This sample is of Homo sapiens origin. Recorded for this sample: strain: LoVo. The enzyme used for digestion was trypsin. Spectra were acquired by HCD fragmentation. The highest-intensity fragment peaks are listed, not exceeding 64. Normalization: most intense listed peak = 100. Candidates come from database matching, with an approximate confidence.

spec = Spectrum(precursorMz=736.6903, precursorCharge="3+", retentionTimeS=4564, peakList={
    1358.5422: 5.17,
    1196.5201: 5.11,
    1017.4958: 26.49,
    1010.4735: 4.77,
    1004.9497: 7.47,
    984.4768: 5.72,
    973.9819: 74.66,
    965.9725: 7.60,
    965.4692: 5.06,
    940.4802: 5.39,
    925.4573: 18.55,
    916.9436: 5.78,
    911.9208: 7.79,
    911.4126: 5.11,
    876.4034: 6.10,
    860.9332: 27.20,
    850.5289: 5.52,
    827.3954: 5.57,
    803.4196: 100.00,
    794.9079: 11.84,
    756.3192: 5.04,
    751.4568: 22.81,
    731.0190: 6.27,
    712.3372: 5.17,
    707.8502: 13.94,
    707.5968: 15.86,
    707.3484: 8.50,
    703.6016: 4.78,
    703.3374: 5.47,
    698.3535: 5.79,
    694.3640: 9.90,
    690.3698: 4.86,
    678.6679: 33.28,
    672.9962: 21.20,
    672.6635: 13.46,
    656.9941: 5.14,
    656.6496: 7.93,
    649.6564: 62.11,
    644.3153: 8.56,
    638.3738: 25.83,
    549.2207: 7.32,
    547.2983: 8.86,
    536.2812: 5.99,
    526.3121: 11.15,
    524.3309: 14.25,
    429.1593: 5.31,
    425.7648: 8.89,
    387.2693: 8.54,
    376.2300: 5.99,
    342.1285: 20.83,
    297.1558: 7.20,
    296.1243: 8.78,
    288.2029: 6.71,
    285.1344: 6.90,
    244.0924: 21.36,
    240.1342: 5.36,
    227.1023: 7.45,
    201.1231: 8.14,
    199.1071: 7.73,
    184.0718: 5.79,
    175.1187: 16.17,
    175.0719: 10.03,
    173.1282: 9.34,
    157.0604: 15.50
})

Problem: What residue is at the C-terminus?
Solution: Arginine, i.e. R.

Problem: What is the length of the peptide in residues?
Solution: Residues: 19.

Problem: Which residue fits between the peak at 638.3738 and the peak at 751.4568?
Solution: The difference is 113.0830, which corresponds to leucine or isoleucine (L/I), residue mass 113.0841.

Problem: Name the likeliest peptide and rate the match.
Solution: SSSPEDPERDEEVLNHVLR
Conf.: confident, 99%

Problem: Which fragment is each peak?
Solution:
m/z 157.0604: b2-H2O
m/z 175.0719: b2
m/z 175.1187: y1
m/z 199.1071: int. PE-CO
m/z 227.1023: int. PE
m/z 244.0924: b3-H2O
m/z 288.2029: y2
m/z 342.1285: int. PED
m/z 376.2300: y6++
m/z 387.2693: y3
m/z 425.7648: y7++
m/z 429.1593: int. SPED
m/z 524.3309: y4
m/z 638.3738: y5
m/z 649.6564: y16+++
m/z 678.6679: y17+++
m/z 690.3698: y11++
m/z 731.0190: prec-NH3+++
m/z 751.4568: y6
m/z 756.3192: int. PERDEE
m/z 794.9079: y13-NH3++
m/z 803.4196: y13++
m/z 850.5289: y7
m/z 860.9332: y14++
m/z 916.9436: y15-NH3++
m/z 925.4573: y15++
m/z 965.4692: y16-NH3++
m/z 965.9725: y16-NH3++ isotope
m/z 973.9819: y16++
m/z 1017.4958: y17++
m/z 1358.5422: b12